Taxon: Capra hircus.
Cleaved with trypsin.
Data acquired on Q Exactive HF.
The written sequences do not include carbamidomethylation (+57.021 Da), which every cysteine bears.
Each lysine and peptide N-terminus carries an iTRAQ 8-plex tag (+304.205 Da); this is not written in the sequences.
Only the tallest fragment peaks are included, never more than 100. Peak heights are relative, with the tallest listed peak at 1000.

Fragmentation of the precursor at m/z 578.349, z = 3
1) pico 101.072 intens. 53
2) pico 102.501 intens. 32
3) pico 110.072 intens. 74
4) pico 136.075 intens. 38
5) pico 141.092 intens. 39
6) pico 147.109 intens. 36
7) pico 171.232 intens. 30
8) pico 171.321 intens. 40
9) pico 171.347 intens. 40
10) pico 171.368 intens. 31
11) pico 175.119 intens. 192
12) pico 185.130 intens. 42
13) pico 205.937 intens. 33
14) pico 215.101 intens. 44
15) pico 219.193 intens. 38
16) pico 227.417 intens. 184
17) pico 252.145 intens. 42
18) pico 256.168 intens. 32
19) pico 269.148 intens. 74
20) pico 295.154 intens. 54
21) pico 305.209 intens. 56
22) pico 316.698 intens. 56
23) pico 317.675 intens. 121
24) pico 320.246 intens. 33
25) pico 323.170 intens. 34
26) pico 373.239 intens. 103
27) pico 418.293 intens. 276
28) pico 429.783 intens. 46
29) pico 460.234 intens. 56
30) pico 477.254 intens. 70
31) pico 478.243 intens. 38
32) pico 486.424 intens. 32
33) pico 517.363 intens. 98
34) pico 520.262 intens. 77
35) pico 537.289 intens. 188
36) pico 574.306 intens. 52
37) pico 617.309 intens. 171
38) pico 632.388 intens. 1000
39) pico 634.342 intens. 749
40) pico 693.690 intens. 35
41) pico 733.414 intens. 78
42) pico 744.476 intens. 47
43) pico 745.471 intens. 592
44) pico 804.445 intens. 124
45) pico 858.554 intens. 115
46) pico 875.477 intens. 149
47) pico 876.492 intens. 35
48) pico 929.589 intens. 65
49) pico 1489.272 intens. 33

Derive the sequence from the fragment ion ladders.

Precursor: m/z 578.349; charge: 3+; neutral mass: 1732.025 Da.

The y-ion series, read from the C-terminus, with a start of 19.018 (water plus a proton):
y1 175.119: +156.101 = R
y 537.289: +362.170 = unidentified residues
y 634.342: +97.053 = P
y 733.414: +99.072 = V
y 804.445: +71.031 = A
y 875.477: +71.032 = A
What is left from the last y ion to MH+: 857.56 = unidentified residues

The b series is read from the N-terminus and starts from a proton (1.007):
b1 418.293: +417.286 = L/I with the terminal +304.21
b2 517.363: +99.070 = V
b3 632.388: +115.025 = D
b4 745.471: +113.083 = L/I
b5 858.554: +113.083 = L/I
b6 929.589: +71.035 = A

These steps get as far as LVDLLAAVP[362.170]R, leaving the gaps open. Any L could be I.

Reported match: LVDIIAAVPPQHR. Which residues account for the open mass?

PQH weighs 362.170, for the gap of 362.170.
Total: 1732.030 Da calculated, 1732.025 Da from the precursor.

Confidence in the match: 99%
Peak identities: 101.072 [Q immonium]; 110.072 [H immonium]; 175.119 [y(1)]; 185.130 [int IA]; 215.101 [int VD]; 269.148 [y(4)²⁺]; 295.154 [y(2)-NH3]; 305.209 [tag ion]; 317.675 [y(5)²⁺]; 323.170 [int PPQ]; 418.293 [b(1)]; 517.363 [b(2)]; 520.262 [y(4)-NH3]; 537.289 [y(4)]; 617.309 [y(5)-NH3]; 632.388 [b(3)]; 634.342 [y(5)]; 733.414 [y(6)]; 745.471 [b(4)]; 804.445 [y(7)]; 858.554 [b(5)]; 875.477 [y(8)]; 929.589 [b(6)]